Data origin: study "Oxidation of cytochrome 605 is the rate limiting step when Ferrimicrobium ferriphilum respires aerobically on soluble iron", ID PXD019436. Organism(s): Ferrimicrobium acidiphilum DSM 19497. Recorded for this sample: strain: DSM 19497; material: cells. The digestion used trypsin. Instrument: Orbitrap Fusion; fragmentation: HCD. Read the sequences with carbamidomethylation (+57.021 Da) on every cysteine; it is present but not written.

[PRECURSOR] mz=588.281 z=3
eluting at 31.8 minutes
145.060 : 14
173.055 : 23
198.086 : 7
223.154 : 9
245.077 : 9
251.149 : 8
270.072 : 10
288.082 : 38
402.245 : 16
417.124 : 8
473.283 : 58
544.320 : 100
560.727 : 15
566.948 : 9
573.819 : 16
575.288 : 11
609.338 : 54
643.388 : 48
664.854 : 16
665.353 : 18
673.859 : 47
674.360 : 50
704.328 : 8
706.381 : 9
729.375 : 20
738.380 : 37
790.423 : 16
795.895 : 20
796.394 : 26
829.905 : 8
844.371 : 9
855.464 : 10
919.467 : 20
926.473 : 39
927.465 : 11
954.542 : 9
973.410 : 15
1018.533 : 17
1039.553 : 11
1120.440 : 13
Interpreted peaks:
  402.245 y3 +NLR
  473.283 y4 +A
  544.320 y5 +A
  643.388 y6 +V
  790.423 y7 +M(ox)
  919.467 y8 +E
  1018.533 y9 +V
  573.819 y10++ +K
  609.338 y11++ +A
  673.859 y12++ +E
  738.380 y13++ +E
  795.895 y14++ +D
  173.055 b2 +DG
  288.082 b3 +D
  417.124 b4 +E
  844.371 b8
  973.410 b9 +E
  1120.440 b10 +M(ox)
  560.727 b10++
  855.464 y8-CH4SO
  954.542 y9-CH4SO
  664.854 y12-H2O++
  706.381 y13-CH4SO++
  729.375 y13-H2O++
  270.072 b3-H2O
  145.060 a2
  566.948 p-CH4SO+++
  245.077 internal DE
  665.353 y12-H2O++ iso1
  674.360 y12++ iso1
  796.394 y14++ iso1
Candidates, best first:
1. DGDEEAKVEM(ox)VAANLR [99%]
PTMs: oxidation on M10; Monoisotopic mass: 1761.8203 Da; Backbone bonds with an ion: 12 of 15; Organism: Ferrimicrobium acidiphilum; Precursor neutral mass: 1761.821 Da; Order not fixed by the main ion series: D1-G2, N14-R16